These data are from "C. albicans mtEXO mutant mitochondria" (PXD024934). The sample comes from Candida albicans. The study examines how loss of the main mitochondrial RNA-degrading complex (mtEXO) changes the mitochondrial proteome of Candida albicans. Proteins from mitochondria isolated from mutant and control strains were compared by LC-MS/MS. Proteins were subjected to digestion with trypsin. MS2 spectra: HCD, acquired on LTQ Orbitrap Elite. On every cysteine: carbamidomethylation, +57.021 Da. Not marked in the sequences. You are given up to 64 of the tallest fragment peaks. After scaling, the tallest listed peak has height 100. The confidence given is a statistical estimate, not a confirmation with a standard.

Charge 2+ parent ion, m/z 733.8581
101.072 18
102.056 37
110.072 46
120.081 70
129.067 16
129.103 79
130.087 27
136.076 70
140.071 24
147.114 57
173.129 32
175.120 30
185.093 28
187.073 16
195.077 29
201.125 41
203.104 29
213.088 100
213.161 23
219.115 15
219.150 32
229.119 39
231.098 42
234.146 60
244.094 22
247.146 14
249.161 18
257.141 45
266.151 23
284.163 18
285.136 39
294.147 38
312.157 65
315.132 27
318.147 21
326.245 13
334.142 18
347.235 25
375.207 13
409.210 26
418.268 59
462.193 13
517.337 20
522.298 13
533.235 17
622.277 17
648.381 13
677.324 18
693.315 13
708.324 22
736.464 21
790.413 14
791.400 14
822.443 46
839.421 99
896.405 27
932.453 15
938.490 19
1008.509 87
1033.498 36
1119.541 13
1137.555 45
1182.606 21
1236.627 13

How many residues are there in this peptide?
A total of 14 residues.

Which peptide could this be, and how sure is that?
ETVEGESSMVALSK
ID confidence: 99%
Lower-ranked matches: none close

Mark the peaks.
a1 at 102.056, y1-H2O at 129.103, y1-NH3 at 130.087, y1 at 147.114, a2 at 203.104, b2-H2O at 213.088, b2 at 231.098, y2 at 234.146, b3-H2O at 312.157, internal-SMV at 318.147, y3 at 347.235, y4 at 418.268, y5 at 517.337, y6 at 648.381, y8 at 822.443, y10 at 1008.509, y11-H2O at 1119.541, y11 at 1137.555, y12 at 1236.627

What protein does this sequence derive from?
Elongation factor 2 (EFT2, Q5A0M4), residues 565 to 578.

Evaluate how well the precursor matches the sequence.
Computed m/z 733.8558, giving +3.1 ppm error.

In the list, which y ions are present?
y1, y2, y3, y4, y5, y6, y8, y10, y11 and y12.